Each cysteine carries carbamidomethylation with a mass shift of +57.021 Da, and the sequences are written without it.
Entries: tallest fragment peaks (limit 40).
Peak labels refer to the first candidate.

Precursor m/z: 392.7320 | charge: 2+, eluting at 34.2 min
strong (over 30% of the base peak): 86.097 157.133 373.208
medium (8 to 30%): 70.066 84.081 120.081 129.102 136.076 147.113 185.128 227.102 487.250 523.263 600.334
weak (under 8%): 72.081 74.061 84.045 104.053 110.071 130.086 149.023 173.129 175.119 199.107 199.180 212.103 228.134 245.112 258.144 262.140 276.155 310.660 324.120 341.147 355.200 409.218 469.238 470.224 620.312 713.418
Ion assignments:
mz,ion
147.113,y1 +K
276.155,y2 +E
373.208,y3 +P
487.250,y4 +N
600.334,y5 +L
713.418,y6 +L
185.128,b2 +AL
129.102,y1-H2O
130.086,y1-NH3
258.144,y2-H2O
355.200,y3-H2O
469.238,y4-H2O
470.224,y4-NH3
157.133,a2
199.107,PE-CO internal
212.103,NP internal
227.102,PE internal
228.134,LN internal
341.147,NPE internal
70.066,imm P
84.045,imm E-H2O
84.081,imm K-NH3
86.097,imm L/I
Possible sequences:
- ALLNPEK [0.99]
Formula: C35H61N9O11; Monoisotopic mass: 783.4491 Da; Matched intensity: 82%; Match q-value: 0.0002; Observed mass: 783.449 Da; Residues the ladder does not order: none

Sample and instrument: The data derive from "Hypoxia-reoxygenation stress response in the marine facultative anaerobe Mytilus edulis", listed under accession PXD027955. The sample comes from Mytilus edulis. Sample conditions: material: digestive gland mitochondria; extract: phosphoprotein enrichment; treatment: normoxic control. Protease used: trypsin. Which instrument? Q Exactive.